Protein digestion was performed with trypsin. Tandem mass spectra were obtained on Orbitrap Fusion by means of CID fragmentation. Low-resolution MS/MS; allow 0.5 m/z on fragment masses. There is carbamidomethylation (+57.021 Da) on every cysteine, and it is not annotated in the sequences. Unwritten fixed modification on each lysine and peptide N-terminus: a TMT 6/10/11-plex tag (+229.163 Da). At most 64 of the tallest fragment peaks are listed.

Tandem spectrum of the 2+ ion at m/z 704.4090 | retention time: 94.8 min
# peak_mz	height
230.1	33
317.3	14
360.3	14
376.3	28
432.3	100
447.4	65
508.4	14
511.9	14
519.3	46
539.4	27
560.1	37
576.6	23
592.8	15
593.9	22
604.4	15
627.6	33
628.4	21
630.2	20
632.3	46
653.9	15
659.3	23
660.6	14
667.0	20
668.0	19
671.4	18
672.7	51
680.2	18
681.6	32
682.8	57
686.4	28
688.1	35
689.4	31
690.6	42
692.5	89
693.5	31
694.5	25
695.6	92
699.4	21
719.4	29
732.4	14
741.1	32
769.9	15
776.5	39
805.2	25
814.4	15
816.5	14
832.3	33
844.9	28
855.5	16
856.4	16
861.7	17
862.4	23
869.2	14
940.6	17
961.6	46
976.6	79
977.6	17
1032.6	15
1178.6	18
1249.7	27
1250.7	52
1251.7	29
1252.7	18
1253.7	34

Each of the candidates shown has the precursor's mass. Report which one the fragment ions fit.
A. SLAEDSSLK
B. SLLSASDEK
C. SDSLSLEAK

Answer: C
Matched b and y ions stand at 6 for A, 4 for B and 14 for C.

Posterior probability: 99%
Fragment ions: 376.3 y1 +K | 447.4 y2 +A | 689.4 y4 +LE | 776.5 y5 +S | 976.6 y7 +SL | 317.3 b1 +S | 432.3 b2 +D | 519.3 b3 +S | 632.3 b4 +L | 719.4 b5 +S | 961.6 b7 +LE | 1032.6 b8 +A | 671.4 y4-H2O | 604.4 a4 | 695.6 precursor-H2O 2+ | 977.6 y7 iso1